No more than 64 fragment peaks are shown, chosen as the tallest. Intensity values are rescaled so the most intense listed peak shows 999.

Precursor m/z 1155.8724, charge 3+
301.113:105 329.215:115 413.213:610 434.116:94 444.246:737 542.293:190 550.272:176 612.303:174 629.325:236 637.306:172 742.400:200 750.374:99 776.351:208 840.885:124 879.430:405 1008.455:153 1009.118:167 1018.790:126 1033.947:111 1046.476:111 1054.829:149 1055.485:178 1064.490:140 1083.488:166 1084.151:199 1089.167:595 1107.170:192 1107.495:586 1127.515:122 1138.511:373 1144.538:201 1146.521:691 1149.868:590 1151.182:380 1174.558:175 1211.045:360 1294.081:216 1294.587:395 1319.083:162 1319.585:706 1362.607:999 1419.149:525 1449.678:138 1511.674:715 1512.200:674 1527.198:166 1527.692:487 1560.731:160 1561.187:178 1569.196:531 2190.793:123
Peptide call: SLKN[Deamidated]GQISSEEPKQEEEREQGSDEISHHEK (prob. 0.98)
Formula: C141H225N43O59
Error: +0.7 ppm
Cleavages seen: 16 of 29
Protein: Caldesmon (CALD1, Q05682)
Organism: Homo sapiens
Residues the ladder does not order: S1-L2, G5-Q6, S9-E10, P12-K13, Q14-E16, R18-Q20, G21-D23, E24-I25, H28-K30
Peak identities: 301.113: internal N[Deamidated]GQ, 329.215: b3+, 413.213: y3+, 444.246: b4+, 550.272: y4+, 612.303: b6-NH3+, 629.325: b6+, 637.306: y5+, 742.400: b7+, 776.351: y13++, 840.885: y14++, 879.430: y7+, 1033.947: y17++, 1089.167: y28+++, 1138.511: y10+, 1146.521: y19++, 1149.868: prec-H2O+++, 1174.558: b11+, 1211.045: y20++, 1294.081: b23++, 1294.587: b23++ 13C, 1319.083: y22++, 1362.607: y23++, 1419.149: y24++, 1449.678: b26-H2O++, 1511.674: y26++, 1527.198: b27++, 1527.692: b27++ 13C, 1569.196: y27++

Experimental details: The biological material was derived from Homo sapiens. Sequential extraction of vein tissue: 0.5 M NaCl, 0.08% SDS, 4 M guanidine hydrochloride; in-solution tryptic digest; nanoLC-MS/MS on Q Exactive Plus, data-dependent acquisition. The sample: material: saphenous vein tissue; clinical group: varicose vein; extract: 0.5 M NaCl extract. The method of fragmentation was HCD.